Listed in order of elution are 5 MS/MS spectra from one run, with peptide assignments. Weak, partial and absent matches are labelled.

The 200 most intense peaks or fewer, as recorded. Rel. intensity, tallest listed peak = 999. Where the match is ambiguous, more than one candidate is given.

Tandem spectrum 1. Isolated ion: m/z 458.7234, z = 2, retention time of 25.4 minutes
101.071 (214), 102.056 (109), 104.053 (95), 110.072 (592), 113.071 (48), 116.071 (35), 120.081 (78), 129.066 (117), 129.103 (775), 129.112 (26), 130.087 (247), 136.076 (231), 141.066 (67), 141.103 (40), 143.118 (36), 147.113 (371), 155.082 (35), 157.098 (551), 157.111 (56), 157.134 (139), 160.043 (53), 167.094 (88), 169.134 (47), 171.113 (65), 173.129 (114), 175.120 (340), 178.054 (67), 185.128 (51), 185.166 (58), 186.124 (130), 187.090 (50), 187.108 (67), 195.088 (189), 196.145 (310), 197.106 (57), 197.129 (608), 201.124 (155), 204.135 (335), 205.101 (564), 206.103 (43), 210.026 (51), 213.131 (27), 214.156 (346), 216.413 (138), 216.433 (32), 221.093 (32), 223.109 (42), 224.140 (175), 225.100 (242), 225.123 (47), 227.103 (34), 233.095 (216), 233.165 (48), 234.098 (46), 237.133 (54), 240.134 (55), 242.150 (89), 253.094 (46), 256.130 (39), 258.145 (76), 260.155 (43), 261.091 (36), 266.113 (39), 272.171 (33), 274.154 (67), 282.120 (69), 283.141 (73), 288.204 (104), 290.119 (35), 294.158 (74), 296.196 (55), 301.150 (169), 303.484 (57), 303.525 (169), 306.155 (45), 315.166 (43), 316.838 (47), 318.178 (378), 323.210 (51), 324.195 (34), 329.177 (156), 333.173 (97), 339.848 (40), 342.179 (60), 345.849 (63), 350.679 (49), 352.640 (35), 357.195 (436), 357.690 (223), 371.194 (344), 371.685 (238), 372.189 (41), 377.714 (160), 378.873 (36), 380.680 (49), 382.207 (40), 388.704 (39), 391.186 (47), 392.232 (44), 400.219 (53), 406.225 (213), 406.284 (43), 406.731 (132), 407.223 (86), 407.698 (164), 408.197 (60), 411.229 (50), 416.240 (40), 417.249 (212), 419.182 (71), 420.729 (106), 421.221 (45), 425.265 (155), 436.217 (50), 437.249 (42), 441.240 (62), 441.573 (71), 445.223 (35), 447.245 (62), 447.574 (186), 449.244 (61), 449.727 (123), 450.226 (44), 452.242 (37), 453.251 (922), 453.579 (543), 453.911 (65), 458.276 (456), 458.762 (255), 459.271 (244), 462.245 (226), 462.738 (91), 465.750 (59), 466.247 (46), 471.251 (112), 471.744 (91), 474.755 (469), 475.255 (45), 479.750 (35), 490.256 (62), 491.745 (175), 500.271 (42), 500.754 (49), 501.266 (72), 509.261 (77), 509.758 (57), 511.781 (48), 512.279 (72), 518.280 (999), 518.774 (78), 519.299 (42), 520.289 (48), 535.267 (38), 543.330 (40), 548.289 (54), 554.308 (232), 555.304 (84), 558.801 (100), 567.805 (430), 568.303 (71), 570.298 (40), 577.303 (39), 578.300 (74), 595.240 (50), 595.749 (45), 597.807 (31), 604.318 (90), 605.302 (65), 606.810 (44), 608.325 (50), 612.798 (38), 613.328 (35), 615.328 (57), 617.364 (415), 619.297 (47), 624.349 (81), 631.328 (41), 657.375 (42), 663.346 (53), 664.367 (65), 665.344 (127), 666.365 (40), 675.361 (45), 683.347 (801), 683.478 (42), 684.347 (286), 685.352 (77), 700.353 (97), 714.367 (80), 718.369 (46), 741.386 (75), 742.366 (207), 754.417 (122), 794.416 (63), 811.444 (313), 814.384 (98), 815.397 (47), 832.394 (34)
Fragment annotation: 175.120 (y1 +R), 288.204 (y2 +L), 425.265 (y3 +H), 554.308 (y4 +E), 683.347 (y5 +E), 342.179 (y5^2+), 814.384 (y6 +M), 407.698 (y6^2+), 233.095 (b2 +TM), 665.344 (y5-H2O), 333.173 (y5-H2O^2+), 205.101 (a2), 102.056 (Imm-E), 104.053 (Imm-M), 110.072 (Imm-H), 206.103 (a2 iso1), 234.098 (b2 iso1), 408.197 (y6^2+ iso1), 684.347 (y5 iso1), 685.352 (y5 iso2)
Peptide: TMEEHLR at M+1
Match confidence: 0.90
Theoretical neutral mass: 914.4280 Da

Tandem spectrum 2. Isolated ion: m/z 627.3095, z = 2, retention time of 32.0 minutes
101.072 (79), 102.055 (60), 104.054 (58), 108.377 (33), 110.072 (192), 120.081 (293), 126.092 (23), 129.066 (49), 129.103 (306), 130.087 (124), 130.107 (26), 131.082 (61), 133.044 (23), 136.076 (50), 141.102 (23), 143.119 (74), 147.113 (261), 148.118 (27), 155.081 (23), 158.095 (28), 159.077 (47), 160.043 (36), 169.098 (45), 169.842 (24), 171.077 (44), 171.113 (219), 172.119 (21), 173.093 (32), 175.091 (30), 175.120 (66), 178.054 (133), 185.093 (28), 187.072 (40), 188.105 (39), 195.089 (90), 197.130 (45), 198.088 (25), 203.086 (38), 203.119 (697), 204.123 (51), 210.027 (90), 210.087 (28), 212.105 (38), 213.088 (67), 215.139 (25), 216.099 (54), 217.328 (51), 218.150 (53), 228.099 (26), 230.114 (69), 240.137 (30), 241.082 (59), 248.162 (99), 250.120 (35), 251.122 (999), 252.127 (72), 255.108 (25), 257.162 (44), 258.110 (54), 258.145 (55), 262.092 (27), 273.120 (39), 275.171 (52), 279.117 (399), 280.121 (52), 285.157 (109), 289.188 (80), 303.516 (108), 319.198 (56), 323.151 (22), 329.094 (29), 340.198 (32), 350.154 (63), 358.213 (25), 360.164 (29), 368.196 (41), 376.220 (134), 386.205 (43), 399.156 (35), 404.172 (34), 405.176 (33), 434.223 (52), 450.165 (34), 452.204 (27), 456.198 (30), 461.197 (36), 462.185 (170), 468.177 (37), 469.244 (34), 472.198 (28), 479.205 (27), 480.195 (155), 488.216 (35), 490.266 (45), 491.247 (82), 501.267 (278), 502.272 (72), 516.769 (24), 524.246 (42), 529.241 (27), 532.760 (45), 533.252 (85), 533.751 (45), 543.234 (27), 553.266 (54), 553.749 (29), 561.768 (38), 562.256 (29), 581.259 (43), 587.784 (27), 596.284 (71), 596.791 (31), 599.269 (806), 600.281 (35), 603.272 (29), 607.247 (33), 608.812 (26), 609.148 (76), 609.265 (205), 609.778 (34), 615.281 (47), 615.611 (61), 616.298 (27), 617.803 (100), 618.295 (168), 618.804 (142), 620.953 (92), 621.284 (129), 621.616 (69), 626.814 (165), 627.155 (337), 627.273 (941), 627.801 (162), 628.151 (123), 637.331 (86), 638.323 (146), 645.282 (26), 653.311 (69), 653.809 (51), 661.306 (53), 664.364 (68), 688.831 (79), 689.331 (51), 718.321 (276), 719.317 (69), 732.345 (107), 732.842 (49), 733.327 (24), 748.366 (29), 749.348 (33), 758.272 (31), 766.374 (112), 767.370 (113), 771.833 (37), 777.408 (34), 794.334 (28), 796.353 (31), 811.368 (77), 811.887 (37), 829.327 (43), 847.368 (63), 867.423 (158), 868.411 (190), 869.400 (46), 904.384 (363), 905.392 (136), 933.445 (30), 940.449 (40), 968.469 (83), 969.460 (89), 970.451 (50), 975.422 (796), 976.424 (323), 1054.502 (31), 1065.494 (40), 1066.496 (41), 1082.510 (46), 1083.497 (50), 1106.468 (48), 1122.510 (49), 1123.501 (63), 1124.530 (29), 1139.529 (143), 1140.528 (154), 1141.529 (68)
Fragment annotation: 147.113 (y1 +K), 275.171 (y2 +Q), 376.220 (y3 +T), 491.247 (y4 +N(+0.98)), 638.323 (y5 +F), 767.370 (y6 +E), 868.411 (y7 +T), 969.460 (y8 +T), 1083.497 (y9 +N), 1140.528 (y10 +G), 171.113 (b2 +IG), 285.157 (b3 +N), 386.205 (b4 +T), 616.298 (b6 +TE), 129.103 (y1-H2O), 130.087 (y1-NH3), 258.145 (y2-NH3), 358.213 (y3-H2O), 621.284 (y5-NH3), 749.348 (y6-H2O), 1065.494 (y9-H2O), 533.252 (y9-H2O^2+), 1122.510 (y10-H2O), 1123.501 (y10-NH3), 561.768 (y10-H2O^2+), 562.256 (y10-NH3^2+), 368.196 (b4-H2O), 469.244 (b5-H2O), 599.269 (b6-NH3), 143.119 (a2), 257.162 (a3), 618.295 (p-H2O^2+), 255.108 (GNT-H2O internal), 273.120 (GNT internal), 101.072 (Imm-Q), 102.055 (Imm-E), 120.081 (Imm-F), 130.107 (y1-H2O iso1), 148.118 (y1 iso1), 172.119 (b2 iso1), 533.751 (y9-H2O^2+ iso1), 1066.496 (y9-H2O iso1), 1141.529 (y10 iso1)
Peptide: IGNTTEFN(+0.98)TQK
Match confidence: 0.80
Next best: IGNTTEFNTQK at M+1, probability 0.10
Protein match: Flagellin (KB449_35815, A0ABT6TU15)

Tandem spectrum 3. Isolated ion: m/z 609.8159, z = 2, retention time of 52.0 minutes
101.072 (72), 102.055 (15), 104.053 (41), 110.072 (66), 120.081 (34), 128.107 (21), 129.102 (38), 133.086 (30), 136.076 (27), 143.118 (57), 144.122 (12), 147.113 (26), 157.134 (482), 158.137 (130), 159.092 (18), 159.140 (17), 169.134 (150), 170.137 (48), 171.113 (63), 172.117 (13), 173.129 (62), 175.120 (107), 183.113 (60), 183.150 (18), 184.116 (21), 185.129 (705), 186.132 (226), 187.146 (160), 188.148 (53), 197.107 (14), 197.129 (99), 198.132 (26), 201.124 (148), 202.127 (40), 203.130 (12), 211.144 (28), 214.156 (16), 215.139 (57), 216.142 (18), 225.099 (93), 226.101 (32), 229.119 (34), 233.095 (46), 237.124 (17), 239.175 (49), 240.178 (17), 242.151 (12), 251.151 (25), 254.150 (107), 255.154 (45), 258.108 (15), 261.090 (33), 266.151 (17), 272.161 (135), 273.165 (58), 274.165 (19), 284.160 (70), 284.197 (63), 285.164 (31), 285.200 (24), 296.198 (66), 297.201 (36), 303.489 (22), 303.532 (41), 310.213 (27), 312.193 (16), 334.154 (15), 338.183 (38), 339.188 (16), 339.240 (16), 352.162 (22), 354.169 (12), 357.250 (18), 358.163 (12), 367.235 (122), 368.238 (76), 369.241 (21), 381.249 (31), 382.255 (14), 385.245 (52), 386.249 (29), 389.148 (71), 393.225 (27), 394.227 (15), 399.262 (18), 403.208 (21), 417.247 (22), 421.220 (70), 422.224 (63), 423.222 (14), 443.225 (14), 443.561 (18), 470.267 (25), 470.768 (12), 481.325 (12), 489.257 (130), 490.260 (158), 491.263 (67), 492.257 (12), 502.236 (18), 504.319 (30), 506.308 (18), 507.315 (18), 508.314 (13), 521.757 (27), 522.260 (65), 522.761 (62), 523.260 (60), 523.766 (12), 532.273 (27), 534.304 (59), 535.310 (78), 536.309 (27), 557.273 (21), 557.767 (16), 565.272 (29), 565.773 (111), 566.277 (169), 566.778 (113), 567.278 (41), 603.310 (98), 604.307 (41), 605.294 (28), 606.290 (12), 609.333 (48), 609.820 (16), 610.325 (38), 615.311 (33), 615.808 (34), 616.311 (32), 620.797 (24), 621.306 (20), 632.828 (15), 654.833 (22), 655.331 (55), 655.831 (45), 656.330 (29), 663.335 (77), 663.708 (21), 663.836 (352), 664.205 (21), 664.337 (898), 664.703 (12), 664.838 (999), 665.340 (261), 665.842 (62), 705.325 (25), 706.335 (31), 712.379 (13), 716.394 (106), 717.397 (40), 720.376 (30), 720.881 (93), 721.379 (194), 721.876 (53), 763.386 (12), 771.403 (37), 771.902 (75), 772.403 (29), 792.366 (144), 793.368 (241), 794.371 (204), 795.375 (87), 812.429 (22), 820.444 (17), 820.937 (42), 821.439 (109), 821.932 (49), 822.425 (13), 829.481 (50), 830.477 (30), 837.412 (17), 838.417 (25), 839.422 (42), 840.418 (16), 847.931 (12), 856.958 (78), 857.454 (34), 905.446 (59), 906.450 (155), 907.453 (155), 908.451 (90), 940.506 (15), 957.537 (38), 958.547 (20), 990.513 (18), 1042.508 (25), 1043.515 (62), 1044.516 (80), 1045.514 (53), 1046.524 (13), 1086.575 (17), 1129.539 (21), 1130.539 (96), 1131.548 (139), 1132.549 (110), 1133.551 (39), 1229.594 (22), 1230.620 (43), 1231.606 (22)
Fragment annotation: 175.120 (y1 +R), 417.247 (y3 +LE), 532.273 (y4 +D), 603.310 (y5 +A), 716.394 (y6 +I), 829.481 (y7 +L), 957.537 (y8 +Q), 1086.575 (y9 +E), 261.090 (b2 +ME), 389.148 (b3 +Q), 502.236 (b4 +L), 615.311 (b5 +I), 1043.515 (b9), 940.506 (y8-NH3), 470.267 (y8-H2O^2+), 233.095 (a2), 101.072 (Imm-Q), 102.055 (Imm-E), 104.053 (Imm-M), 470.768 (y8-H2O^2+ iso1), 604.307 (y5 iso1), 616.311 (b5 iso1), 717.397 (y6 iso1), 830.477 (y7 iso1), 958.547 (y8 iso1), 1044.516 (b9 iso1), 1045.514 (b9 iso2), 1046.524 (b9 iso3)
Peptide: MEQLIADLER at M+1
Match confidence: 0.80
Next best: something else, probability 0.20

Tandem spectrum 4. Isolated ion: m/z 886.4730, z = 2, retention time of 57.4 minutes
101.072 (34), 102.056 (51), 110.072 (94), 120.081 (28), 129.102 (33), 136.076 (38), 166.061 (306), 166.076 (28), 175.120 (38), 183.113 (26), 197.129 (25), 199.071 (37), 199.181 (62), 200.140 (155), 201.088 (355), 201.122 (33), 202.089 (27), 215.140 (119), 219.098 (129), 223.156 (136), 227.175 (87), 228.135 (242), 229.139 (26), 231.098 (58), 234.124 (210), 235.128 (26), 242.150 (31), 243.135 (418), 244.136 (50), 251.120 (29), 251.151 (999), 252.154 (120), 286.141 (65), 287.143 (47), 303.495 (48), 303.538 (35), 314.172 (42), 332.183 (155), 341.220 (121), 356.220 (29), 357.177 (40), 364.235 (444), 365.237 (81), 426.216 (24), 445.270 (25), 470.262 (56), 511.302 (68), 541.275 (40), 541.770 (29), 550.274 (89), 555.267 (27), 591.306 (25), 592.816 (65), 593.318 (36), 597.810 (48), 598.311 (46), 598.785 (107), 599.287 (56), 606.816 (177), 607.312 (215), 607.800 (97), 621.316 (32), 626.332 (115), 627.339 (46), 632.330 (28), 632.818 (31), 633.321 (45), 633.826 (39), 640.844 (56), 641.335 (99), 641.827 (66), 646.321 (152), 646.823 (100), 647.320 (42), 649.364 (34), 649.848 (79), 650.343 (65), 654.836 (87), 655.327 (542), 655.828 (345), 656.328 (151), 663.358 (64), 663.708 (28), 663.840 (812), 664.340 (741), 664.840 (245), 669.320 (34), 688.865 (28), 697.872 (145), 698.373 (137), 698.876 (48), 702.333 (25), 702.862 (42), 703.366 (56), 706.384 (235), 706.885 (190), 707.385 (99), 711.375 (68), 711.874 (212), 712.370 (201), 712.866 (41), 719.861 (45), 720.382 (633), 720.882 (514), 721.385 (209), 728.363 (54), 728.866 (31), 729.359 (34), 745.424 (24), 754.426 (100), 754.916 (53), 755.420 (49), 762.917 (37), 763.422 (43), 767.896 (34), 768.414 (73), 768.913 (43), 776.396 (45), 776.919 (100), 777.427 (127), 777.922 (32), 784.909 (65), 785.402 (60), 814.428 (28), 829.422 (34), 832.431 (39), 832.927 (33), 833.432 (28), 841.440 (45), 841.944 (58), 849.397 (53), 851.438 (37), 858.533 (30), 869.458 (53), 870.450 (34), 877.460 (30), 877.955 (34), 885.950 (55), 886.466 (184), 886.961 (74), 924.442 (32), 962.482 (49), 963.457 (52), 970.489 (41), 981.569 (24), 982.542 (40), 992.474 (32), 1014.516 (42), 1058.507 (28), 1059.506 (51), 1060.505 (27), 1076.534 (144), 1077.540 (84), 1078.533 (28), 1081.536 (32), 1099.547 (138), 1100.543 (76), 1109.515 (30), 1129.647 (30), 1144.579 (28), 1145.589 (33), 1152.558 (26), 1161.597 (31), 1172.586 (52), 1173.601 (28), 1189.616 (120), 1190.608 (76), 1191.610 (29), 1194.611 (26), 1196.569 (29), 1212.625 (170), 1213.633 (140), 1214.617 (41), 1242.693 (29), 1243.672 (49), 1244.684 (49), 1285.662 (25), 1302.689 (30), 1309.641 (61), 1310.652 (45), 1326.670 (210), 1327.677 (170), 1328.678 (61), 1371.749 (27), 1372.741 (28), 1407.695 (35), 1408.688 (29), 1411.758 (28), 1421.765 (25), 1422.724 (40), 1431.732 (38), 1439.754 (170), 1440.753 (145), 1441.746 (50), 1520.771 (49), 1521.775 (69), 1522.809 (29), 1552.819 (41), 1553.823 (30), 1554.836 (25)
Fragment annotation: 219.098 (y2 +EA), 332.183 (y3 +L), 445.270 (y4 +I), 1407.695 (y12), 1520.771 (y13 +I), 829.422 (y14^2+ +H), 251.151 (b2 +IH), 364.235 (b3 +I), 511.302 (b4 +F), 626.332 (b5 +D), 754.426 (b6 +K), 869.458 (b7 +D), 970.489 (b8 +T), 1099.547 (b9 +E), 550.274 (b9^2+), 1212.625 (b10 +L), 606.816 (b10^2+), 1326.670 (b11 +N), 663.840 (b11^2+), 1439.754 (b12 +I), 720.382 (b12^2+), 1552.819 (b13 +L), 776.919 (b13^2+), 841.440 (b14^2+ +E), 201.088 (y2-H2O), 314.172 (y3-H2O), 851.438 (b7-H2O), 1081.536 (b9-H2O), 541.275 (b9-H2O^2+), 541.770 (b9-NH3^2+), 1194.611 (b10-H2O), 597.810 (b10-H2O^2+), 1309.641 (b11-NH3), 654.836 (b11-H2O^2+), 655.327 (b11-NH3^2+), 1422.724 (b12-NH3), 711.375 (b12-H2O^2+), 711.874 (b12-NH3^2+), 768.414 (b13-NH3^2+), 832.431 (b14-H2O^2+), 223.156 (a2), 1411.758 (a12), 877.460 (p-NH3^2+), 199.181 (IL-CO internal), 200.140 (LN-CO internal), 215.140 (EL-CO internal), 227.175 (IL internal), 228.135 (LN internal), 231.098 (TE internal), 243.135 (EL internal), 341.220 (LNI internal), 356.220 (ILE internal), 357.177 (ELN internal), 470.262 (ELNI internal), 102.056 (Imm-E), 110.072 (Imm-H), 120.081 (Imm-F), 202.089 (y2-H2O iso1), 229.139 (LN internal iso1), 244.136 (EL internal iso1), 252.154 (b2 iso1), 365.237 (b3 iso1), 598.311 (b10-H2O^2+ iso1), 627.339 (b5 iso1), 655.828 (b11-NH3^2+ iso1), 656.328 (b11-NH3^2+ iso2), 664.340 (b11^2+ iso1), 664.840 (b11^2+ iso2), 712.370 (b12-NH3^2+ iso1), 712.866 (b12-NH3^2+ iso2), 720.882 (b12^2+ iso1), 721.385 (b12^2+ iso2), 768.913 (b13-NH3^2+ iso1), 777.427 (b13^2+ iso1), 777.922 (b13^2+ iso2), 832.927 (b14-H2O^2+ iso1), 833.432 (b14-H2O^2+ iso2), 841.944 (b14^2+ iso1), 877.955 (p-NH3^2+ iso1), 1100.543 (b9 iso1), 1213.633 (b10 iso1), 1310.652 (b11-NH3 iso1), 1327.677 (b11 iso1), 1328.678 (b11 iso2), 1408.688 (y12 iso1), 1440.753 (b12 iso1), 1441.746 (b12 iso2), 1521.775 (y13 iso1), 1553.823 (b13 iso1), 1554.836 (b13 iso2)
Peptide: IHIFDKDTELNILEA at M+1
Match confidence: 0.99
Theoretical neutral mass: 1769.9200 Da; Protein match: Sn-glycerol-3-phosphate ABC transporter ATP-binding protein UgpC (ugpC, A0ABT6TPR2)

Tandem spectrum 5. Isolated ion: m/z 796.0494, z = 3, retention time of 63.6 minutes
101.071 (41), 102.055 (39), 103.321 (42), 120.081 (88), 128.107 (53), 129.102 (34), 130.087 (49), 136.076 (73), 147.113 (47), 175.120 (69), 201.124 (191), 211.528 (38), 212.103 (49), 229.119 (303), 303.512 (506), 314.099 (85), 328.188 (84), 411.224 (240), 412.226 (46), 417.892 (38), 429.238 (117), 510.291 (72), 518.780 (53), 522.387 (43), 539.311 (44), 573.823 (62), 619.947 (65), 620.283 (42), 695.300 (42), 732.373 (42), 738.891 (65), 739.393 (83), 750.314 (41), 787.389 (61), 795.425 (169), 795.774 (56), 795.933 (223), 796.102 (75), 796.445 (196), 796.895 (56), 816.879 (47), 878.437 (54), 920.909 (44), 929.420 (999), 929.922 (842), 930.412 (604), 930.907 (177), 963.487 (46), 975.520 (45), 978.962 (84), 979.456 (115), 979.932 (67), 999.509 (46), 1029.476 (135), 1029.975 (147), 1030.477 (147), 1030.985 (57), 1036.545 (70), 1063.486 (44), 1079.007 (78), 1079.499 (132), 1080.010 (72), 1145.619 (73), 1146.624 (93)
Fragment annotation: 175.120 (y1 +R), 1036.545 (y9), 518.780 (y9^2+), 929.420 (y16^2+), 978.962 (y17^2+ +V), 1029.476 (y18^2+ +T), 1079.007 (y19^2+ +V), 229.119 (b2 +VE), 328.188 (b3 +V), 429.238 (b4 +T), 732.373 (y6-NH3), 920.909 (y16-NH3^2+), 411.224 (b4-H2O), 510.291 (b5-H2O), 201.124 (a2), 102.055 (Imm-E), 136.076 (Imm-Y), 412.226 (b4-H2O iso1), 929.922 (y16^2+ iso1), 979.456 (y17^2+ iso1), 1029.975 (y18^2+ iso1), 1030.477 (y18^2+ iso2), 1030.985 (y18^2+ iso3)
Peptide: VEVTVPEEYMGDVMGMLSSRR at M+1
Match confidence: 0.90
Theoretical neutral mass: 2384.1174 Da; Protein match: Elongation factor G (fusA, A0ABT6T972)

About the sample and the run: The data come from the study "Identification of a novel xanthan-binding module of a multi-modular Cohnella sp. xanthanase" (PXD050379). Taxon: Cohnella sp. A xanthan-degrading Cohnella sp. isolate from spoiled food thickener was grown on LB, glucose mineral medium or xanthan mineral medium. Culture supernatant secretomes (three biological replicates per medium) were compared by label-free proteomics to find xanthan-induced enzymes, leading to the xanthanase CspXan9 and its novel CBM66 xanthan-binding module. Recorded for this sample: strain: 56 VKM B-36720; genome: JAZDQE000000000; material: culture supernatant (secretome); extract: in-gel tryptic digest. enzyme=trypsin. The instrument was Q Exactive HF, and the fragmentation method was HCD.